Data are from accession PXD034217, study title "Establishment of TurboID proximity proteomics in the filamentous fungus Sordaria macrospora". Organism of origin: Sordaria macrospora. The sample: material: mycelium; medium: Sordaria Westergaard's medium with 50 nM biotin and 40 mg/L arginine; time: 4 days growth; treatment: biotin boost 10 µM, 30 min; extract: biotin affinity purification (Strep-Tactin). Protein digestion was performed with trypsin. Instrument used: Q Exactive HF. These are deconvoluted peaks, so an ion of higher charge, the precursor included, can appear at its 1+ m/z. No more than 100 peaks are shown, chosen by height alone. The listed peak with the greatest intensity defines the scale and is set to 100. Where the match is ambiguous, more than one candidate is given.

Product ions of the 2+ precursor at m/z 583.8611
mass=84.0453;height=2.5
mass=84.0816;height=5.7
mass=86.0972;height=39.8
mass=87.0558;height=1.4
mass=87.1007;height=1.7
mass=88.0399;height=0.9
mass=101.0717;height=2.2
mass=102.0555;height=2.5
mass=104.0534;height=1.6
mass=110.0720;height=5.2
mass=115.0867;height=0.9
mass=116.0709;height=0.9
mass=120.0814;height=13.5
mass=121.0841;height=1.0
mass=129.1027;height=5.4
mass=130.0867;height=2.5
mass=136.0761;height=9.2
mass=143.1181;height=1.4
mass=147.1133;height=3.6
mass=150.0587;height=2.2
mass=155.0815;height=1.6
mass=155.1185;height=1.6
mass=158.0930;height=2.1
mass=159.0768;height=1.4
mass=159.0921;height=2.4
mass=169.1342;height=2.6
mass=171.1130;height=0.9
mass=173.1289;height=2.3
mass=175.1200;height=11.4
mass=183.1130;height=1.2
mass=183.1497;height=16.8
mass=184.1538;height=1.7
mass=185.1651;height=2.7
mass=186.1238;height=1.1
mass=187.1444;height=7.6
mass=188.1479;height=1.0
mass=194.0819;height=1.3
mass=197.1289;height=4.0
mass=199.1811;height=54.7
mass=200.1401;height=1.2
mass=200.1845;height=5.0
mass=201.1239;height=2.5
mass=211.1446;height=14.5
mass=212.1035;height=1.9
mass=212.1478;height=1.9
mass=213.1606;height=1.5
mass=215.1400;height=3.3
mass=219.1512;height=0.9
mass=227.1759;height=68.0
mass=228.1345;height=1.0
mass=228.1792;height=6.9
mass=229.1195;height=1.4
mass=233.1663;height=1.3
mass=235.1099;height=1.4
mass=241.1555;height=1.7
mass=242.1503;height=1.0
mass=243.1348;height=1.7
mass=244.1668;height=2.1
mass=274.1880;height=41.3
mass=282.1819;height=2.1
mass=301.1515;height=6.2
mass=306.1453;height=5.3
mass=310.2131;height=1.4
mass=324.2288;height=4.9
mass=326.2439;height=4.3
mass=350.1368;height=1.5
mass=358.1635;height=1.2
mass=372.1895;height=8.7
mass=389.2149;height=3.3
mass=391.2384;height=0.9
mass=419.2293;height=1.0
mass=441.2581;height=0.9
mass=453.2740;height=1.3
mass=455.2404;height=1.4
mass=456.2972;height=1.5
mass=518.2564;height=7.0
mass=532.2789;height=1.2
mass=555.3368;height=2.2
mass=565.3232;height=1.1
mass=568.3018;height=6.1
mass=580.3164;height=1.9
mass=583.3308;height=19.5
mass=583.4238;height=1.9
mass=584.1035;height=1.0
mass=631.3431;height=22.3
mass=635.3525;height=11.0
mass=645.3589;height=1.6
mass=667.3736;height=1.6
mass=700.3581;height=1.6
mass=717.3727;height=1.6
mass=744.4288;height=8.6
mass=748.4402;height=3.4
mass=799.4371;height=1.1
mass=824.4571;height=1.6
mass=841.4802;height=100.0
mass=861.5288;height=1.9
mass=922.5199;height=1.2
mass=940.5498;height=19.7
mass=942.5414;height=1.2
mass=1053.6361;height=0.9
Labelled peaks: 175.1200 (y1 +R); 274.1880 (y2 +V); 389.2149 (y3 +D); 518.2564 (y4 +E); 631.3431 (y5 +I); 744.4288 (y6 +I); 841.4802 (y7 +P); 940.5498 (y8 +V); 1053.6361 (y9 +I); 227.1759 (b2 +II); 326.2439 (b3 +V); 158.0930 (y1-NH3); 372.1895 (y3-NH3); 824.4571 (y7-NH3); 199.1811 (a2); 169.1342 (int(VP-CO)); 183.1497 (int(PI-CO)); 185.1651 (int(IV-CO)); 197.1289 (int(VP)); 211.1446 (int(PI)); 213.1606 (int(IV)); 215.1400 (int(IE-CO)); 243.1348 (int(IE)); 310.2131 (int(IVP)); 324.2288 (int(PII)); 358.1635 (int(IED)); 453.2740 (int(PIIE)); 568.3018 (int(PIIED)); 84.0453 (imm. E-H2O); 86.0972 (imm. L/I); 88.0399 (imm. D); 102.0555 (imm. E); 87.1007 (imm. L/I+i); 184.1538 (int(PI-CO)+i); 200.1845 (a2+i); 212.1478 (int(PI)+i); 228.1792 (b2+i)
Peptide call: IIVPIIEDVR
How sure: confident
Alternative assignments: none
Modifications: none | Chemical formula: C54H95N13O15 | Calculated monoisotopic mass: 1165.7071 Da | Intensity explained: 74% | Bond coverage: 9 of 9 | From protein: Histidine biosynthesis trifunctional protein (SMACR_02870, A0A8S8ZWA6) | Residues: 463-472 | Neutral mass: 1165.708 Da